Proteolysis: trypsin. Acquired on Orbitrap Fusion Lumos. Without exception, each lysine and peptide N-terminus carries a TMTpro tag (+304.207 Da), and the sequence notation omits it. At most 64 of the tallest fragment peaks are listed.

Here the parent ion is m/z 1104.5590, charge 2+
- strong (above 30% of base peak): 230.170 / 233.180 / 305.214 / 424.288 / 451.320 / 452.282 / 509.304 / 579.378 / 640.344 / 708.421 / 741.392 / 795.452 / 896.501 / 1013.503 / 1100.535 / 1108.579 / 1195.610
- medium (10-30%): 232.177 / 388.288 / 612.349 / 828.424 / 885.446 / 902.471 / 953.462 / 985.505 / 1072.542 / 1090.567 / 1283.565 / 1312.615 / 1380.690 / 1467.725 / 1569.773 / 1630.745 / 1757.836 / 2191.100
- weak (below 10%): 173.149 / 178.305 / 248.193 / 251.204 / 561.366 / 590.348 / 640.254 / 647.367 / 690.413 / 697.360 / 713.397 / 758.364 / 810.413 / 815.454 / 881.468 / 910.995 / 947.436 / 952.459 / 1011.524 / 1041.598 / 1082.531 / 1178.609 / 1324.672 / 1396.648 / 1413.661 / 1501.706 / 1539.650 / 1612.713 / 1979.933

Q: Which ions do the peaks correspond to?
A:
whole tag: 305.214
a1: 424.288
y1: 451.320
b1: 452.282
b2: 509.304
y2-H2O: 561.366
y2: 579.378
a3: 612.349
b3: 640.344
y3-H2O: 690.413
y3: 708.421
a4: 713.397
b4: 741.392
y4: 795.452
b5-H2O: 810.413
b5: 828.424
b6: 885.446
y5: 896.501
a7: 985.505
y6: 1011.524
b7: 1013.503
a8: 1072.542
b8-H2O: 1082.531
y7-H2O: 1090.567
b8: 1100.535
y7: 1108.579
y8: 1195.610
b10: 1312.615
y10: 1380.690
b11-NH3: 1396.648
b11: 1413.661
y11: 1467.725
b13-NH3: 1612.713

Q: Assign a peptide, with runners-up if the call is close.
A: FGMTSGQSPDTSEQK (very high)

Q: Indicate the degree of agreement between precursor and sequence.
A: Theoretical m/z = 1104.5585, thus error = +0.4 ppm.